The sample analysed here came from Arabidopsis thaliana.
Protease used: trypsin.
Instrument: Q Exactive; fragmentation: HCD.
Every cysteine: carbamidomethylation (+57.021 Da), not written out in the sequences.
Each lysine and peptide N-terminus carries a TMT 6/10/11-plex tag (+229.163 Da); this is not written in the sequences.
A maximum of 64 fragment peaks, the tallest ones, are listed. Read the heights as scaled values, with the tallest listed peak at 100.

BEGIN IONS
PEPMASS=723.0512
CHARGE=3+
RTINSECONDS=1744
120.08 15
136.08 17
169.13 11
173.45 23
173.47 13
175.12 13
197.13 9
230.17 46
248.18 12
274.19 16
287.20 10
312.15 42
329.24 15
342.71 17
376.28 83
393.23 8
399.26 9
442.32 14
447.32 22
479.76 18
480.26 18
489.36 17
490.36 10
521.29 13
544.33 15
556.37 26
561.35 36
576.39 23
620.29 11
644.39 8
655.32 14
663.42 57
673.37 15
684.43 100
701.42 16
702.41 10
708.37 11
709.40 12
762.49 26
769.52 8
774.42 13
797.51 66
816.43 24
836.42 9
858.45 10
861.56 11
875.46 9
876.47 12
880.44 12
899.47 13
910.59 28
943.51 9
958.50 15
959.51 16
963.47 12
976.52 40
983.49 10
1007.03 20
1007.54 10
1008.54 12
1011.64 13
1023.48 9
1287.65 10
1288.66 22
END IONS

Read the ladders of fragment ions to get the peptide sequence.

Precursor record: m/z 723.0512 | charge 3+ | neutral mass 2166.132 Da.

y fragments, read from the C-terminus, starting with one water and one proton (19.018):
y1 376.28: +357.26 = K(+229.16)
y2 447.32: +71.04 = A
y3 561.35: +114.03 = N
y(n) 880.44: +319.09 = a gap of unknown composition
How far from the last y ion to MH+? 1286.70 = a gap of unknown composition

b ladder, read from the N-terminal end, beginning with a proton (1.007):
b1 329.24: +328.23 = V with the terminal +229.16
b2 442.32: +113.08 = L/I
b3 556.37: +114.05 = N
b4 684.43: +128.06 = Q
b5 797.51: +113.08 = L/I
b6 910.59: +113.08 = L/I
b7 1011.64: +101.05 = T

From b 1011.64, y 880.44 and the neutral mass: 276.07 = a gap (could be E + M(+15.99), in either order)

What the steps support is VLNQLLT{276.07}{319.09}NAK; they leave the rest open. Each L may be isoleucine.

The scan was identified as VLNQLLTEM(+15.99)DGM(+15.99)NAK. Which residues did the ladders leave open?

The gap of 276.07 is EM(+15.99), calculated 276.078.
The gap of 319.09 is DGM(+15.99), calculated 319.084.
Peptide mass: 2166.143 Da (calculated).

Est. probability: 99%
What each peak is:
y1 376.28
y2 447.32
y3 561.35
y6 880.44
b1 329.24
b2 442.32
b3 556.37
b4 684.43
b5 797.51
b6 910.59
b7 1011.64
y3-NH3 544.33
y4-CH4SO 644.39
y9-H2O²⁺ 620.29
intact tag 230.17